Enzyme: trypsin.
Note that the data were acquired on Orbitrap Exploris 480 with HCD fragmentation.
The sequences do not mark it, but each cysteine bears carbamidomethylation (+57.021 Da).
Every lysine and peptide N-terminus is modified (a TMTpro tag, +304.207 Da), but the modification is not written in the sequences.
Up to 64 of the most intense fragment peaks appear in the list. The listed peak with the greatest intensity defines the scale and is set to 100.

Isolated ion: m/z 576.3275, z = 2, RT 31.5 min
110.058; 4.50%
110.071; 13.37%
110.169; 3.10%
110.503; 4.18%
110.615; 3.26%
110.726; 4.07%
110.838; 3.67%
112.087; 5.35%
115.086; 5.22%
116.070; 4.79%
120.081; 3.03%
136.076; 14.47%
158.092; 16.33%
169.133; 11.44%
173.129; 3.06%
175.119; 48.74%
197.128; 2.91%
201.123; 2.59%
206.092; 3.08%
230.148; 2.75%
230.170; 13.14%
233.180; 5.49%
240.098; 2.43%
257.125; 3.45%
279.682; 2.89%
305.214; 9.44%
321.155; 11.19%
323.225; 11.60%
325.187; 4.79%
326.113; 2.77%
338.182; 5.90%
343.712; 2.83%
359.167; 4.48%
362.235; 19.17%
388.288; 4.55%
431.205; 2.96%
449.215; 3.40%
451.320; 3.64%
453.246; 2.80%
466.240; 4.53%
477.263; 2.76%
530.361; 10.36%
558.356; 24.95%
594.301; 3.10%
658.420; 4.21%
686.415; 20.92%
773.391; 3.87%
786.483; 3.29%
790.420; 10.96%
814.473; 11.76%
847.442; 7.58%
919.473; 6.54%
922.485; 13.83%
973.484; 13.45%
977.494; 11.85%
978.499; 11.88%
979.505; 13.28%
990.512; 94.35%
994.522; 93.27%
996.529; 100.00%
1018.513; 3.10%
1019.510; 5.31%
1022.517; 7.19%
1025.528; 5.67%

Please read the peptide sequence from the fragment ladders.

Precursor m/z = 576.3275, charge = 2+, neutral mass = 1150.640 Da.

y ladder, read from the C-terminal end, beginning with water plus a proton (19.018):
y1 175.119: +156.101 = R
y2 338.182: +163.063 = Y
y3 466.240: +128.058 = Q
y4 594.301: +128.061 = Q
y6 790.420: +196.119 = a gap (could be P + V, in either order)
Difference between MH+ and the last y ion: 361.23 = G with the terminal +304.21

b series (read from the N-terminus; start 1.007, a proton):
b1 362.235: +361.228 = G with the terminal +304.21
b3 558.356: +196.121 = a gap (could be P + V, in either order)
b4 686.415: +128.059 = Q
b5 814.473: +128.058 = Q
Last b ion to whole peptide (MH+, less water): 319.16 = a gap (could be R + Y, in either order)

What the steps support is G[196.121]QQYR; they leave the rest open.

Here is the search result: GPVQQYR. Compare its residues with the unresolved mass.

196.121 = PV (calculated 196.121)
Peptide mass: 1150.642 Da (calculated).

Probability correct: 98%
Annotated peaks: 175.119 [y1], 558.356 [b3], 686.415 [b4], 362.235 [b1], 158.092 [y1-NH3], 136.076 [Imm-Y], 814.473 [b5], 321.155 [y2-NH3], 790.420 [y6], 530.361 [a3], 305.214 [whole tag], 338.182 [y2], 112.087 [Imm-R-NH3], 325.187 [internal PVQ], 466.240 [y3], 658.420 [a4], 773.391 [y6-NH3], 449.215 [y3-NH3], 786.483 [a5], 594.301 [y4], 453.246 [internal PVQQ]